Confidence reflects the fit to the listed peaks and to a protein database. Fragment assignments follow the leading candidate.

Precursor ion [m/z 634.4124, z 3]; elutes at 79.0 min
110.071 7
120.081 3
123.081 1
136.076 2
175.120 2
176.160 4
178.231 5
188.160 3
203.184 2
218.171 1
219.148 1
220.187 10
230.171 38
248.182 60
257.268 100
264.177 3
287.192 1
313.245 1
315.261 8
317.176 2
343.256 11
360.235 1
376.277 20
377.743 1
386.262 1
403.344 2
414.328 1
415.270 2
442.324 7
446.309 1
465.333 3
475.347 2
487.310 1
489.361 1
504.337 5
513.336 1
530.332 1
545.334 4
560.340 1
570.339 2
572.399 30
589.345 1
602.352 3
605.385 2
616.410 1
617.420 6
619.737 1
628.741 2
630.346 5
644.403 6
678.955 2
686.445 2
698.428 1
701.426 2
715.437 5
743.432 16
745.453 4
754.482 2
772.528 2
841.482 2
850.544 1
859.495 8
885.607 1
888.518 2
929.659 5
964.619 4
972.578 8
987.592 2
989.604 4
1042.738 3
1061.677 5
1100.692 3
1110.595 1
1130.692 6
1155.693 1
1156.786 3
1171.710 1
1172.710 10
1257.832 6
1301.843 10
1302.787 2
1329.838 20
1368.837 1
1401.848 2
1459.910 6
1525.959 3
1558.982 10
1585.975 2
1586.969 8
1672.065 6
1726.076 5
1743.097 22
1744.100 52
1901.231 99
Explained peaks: y1 376.28; y2 475.35; y3 572.40; y4 929.66; y4 2+ 465.33; y5 1042.74; y6 1156.79; y7 1257.83; y8 2+ 678.96; y9 1459.91; y9 3+ 487.31; y10 1558.98; b1 343.26; b2 442.32; b3 545.33; b4 644.40; b5 745.45; b6 859.50; b7 972.58; b8 1329.84; b10 1525.96; b6-H2O 841.48; b10-H2O 2+ 754.48; a1 315.26; a2 414.33; a4 616.41; a8 1301.84; precursor-NH3 3+ 628.74; precursor 1901.23; TNLK[TMT6plex] internal 686.45; whole tag 230.17
Best hit: [TMT6plex]-LVCVTNLK[TMT6plex]PVK[TMT6plex]
Conf.: near certain
Theoretical neutral mass: 1900.2152 Da
Explained intensity: 44%
Cleavages seen: 10 of 10
Taxon: Bacillus subtilis
Neutral mass: 1900.215 Da
Stretches of unproven order: none

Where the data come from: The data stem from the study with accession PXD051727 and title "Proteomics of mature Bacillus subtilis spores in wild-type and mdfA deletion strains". This one is from Bacillus subtilis PY79. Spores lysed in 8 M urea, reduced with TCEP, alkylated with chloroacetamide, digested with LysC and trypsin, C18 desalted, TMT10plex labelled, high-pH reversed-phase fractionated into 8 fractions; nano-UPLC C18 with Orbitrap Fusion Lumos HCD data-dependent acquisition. Recorded for this sample: strain: PY79; material: mature spores; extract: high pH reversed-phase peptide fraction; fraction: 8. Digestion was done with trypsin.